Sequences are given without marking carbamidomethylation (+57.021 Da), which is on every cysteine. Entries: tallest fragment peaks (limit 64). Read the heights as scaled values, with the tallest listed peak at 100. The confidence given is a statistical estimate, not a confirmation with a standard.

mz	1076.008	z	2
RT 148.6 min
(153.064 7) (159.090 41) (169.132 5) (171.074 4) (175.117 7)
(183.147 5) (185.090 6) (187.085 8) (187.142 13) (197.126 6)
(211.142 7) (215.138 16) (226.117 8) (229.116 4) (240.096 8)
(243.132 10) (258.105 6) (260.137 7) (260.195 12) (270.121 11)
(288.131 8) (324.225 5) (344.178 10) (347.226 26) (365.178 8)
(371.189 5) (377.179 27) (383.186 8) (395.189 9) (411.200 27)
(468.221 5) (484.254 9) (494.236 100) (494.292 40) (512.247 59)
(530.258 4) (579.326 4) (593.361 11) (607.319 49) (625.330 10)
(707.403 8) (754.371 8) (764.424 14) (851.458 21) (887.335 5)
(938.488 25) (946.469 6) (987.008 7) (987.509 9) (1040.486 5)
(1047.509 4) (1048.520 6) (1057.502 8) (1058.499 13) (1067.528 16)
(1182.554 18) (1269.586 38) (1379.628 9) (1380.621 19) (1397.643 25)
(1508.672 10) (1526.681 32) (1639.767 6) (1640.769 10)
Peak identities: 494.236 is b4-H2O | 512.247 is b4 | 607.319 is b5-H2O | 159.090 is Imm-W | 494.292 is y4 | 1269.586 is y12 | 1526.681 is y14 | 411.200 is b3 | 347.226 is y3 | 1397.643 is y13 | 938.488 is y9 | 851.458 is y8 | 1380.621 is y13-NH3 | 1182.554 is y11 | 215.138 is int(TL) | 1067.528 is y10 | 764.424 is y7 | 187.142 is int(TL-CO) | 260.195 is y2 | 593.361 is y5 | 270.121 is int(WT-H2O) | 344.178 is int(TLE) | 1508.672 is y14-H2O | 1640.769 is y15+i | 243.132 is int(LE) | 625.330 is b5 | 1379.628 is y13-H2O | 484.254 is a4 | 240.096 is int(EQ-H2O) | 288.131 is int(WT) | 707.403 is y6 | 754.371 is b6 | 260.137 is int(WT-CO) | 197.126 is a2 | 1639.767 is y15 | 258.105 is int(EQ) | 371.189 is int(LEQ) | 530.258 is int(WTLE)
Matches:
1. (-17.03)-QIWTLEQSDESSGNVFSLK, probable, 90%
Modifications: cyclisation to pyroglutamate on the N-terminus
Elemental formula: C95H143N23O34
Intensity explained: 80%
Bonds covered: 15 of 18
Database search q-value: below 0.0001
Protein match: Fascin (FSCN1, A0A671WDE7)
Measured neutral mass: 2150.001 Da
Order not shown by the fragments: Q1-W3, L18-K19

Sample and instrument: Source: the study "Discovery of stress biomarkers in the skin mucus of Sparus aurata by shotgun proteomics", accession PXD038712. The biological material was derived from Sparus aurata. Proteins were cut into peptides with trypsin. Mass spectrometer used: Q Exactive.